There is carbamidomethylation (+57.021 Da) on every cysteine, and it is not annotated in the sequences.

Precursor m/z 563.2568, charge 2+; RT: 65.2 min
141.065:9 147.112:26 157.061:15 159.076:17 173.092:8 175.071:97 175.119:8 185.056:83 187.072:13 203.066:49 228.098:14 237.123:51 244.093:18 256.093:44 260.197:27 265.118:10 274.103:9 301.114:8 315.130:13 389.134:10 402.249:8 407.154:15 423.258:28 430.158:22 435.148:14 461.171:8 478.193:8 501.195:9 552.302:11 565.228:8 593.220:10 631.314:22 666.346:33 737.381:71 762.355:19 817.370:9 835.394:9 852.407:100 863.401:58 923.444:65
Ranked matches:
1. DSADANEYLK - almost certain
Mods: none
Monoisotopic mass: 1124.4986 Da
Bond coverage: 8 of 9
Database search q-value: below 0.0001
Source protein: Tail-specific protease (prc, Q6MP94)
Location: 149-158
Measured neutral mass: 1124.499 Da
Stretches of unproven order: D1-S2
Fragment assignments: 147.112 is y1; 260.197 is y2; 423.258 is y3; 552.302 is y4; 666.346 is y5; 737.381 is y6; 852.407 is y7; 923.444 is y8; 203.066 is b2; 274.103 is b3; 185.056 is b2-H2O; 256.093 is b3-H2O; 175.071 is a2; 141.065 is int. SA-H2O; 159.076 is int. SA; 187.072 is int. AD; 244.093 is int. NE; 301.114 is int. DAN; 315.130 is int. ANE; 407.154 is int. NEY; 430.158 is int. DANE; 478.193 is int. ANEY

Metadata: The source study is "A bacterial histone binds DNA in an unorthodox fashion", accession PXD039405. Sample details: organism: Bdellovibrio bacteriovorus; material: cells; extract: whole cell extract; method: Q Exactive, HCD, 120 min gradient. The digestion used trypsin. Fragmentation: HCD.